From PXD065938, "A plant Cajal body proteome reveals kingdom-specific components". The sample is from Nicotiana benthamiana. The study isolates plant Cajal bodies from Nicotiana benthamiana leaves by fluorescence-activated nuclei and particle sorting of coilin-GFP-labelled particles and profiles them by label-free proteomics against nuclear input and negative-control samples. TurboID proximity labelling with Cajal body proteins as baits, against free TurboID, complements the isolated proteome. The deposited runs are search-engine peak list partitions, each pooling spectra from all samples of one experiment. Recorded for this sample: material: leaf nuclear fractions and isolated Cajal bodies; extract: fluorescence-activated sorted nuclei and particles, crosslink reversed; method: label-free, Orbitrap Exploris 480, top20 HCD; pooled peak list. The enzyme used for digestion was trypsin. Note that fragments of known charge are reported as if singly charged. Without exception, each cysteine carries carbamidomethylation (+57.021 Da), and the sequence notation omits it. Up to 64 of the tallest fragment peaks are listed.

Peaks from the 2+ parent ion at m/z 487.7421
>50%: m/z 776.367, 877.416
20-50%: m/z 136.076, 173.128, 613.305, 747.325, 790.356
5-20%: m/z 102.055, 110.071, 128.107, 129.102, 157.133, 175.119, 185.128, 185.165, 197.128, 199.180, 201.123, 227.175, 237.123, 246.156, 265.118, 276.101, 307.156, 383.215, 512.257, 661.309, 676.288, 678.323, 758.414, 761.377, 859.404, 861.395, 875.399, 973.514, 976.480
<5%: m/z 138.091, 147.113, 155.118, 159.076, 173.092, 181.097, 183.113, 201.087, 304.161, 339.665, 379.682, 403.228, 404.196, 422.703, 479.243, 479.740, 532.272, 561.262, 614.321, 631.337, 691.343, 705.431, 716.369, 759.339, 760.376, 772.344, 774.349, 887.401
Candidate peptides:
1) LAEEEVER (prob. 0.90)
Calculated mass: 973.4716 Da; Matched intensity: 14%; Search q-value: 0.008; Order taken from the database: none
Interpreted peaks: {"Imm-E": 102.055, "a2": 157.133, "y1": 175.119, "b2": 185.128, "y2": 304.161, "y3": 403.228, "y4": 532.272, "y5": 661.309, "y6-H2O": 772.344, "y6": 790.356, "y7": 861.395}